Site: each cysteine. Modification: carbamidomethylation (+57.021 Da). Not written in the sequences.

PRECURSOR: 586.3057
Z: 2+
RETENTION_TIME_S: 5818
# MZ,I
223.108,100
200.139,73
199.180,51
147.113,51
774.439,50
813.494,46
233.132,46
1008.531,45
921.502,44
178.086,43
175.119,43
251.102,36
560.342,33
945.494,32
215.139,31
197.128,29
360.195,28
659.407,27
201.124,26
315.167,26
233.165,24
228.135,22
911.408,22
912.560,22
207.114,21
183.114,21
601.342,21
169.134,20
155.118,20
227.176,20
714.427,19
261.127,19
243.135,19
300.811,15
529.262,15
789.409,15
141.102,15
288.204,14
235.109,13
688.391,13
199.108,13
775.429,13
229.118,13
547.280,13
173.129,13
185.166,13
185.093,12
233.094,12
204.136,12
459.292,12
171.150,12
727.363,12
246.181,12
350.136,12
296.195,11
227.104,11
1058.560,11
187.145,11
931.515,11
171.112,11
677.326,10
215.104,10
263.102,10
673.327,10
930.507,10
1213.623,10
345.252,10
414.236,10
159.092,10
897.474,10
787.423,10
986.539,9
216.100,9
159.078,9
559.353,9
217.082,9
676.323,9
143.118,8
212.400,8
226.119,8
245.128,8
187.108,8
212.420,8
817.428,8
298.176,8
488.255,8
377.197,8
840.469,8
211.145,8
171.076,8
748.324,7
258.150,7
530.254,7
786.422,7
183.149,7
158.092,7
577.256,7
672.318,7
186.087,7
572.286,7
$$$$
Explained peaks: 147.11 y_1; 223.11 a_2; 233.09 b_2-18; 246.18 y_2; 251.10 b_2; 315.17 VTN internal; 345.25 y_3; 350.14 SFD internal; 414.24 VTNV internal; 459.29 y_4; 560.34 y_5; 659.41 y_6; 774.44 y_7; 921.50 y_8; 1008.53 y_9
Proposed sequence: YSFDVTNVVK
Conf.: 99%
Modifications: none | Calculated monoisotopic mass: 1170.5921 Da | Precursor mass error: +4.1 ppm | Explained intensity: 26% | Taxon: Rattus norvegicus | Order taken from the database: none

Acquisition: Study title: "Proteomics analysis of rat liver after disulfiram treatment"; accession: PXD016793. The sample material stems from Rattus norvegicus. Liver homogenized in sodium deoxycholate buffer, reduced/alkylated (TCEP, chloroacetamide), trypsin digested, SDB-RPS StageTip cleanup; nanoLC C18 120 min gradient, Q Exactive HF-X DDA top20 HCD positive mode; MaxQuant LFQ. Recorded for this sample: strain: Sprague-Dawley; material: liver; treatment: disulfiram; dose: 100 mg/kg body weight; medium: standard diet; time: 12 weeks. The peptides come from proteins digested with trypsin. Ions fragmented via HCD.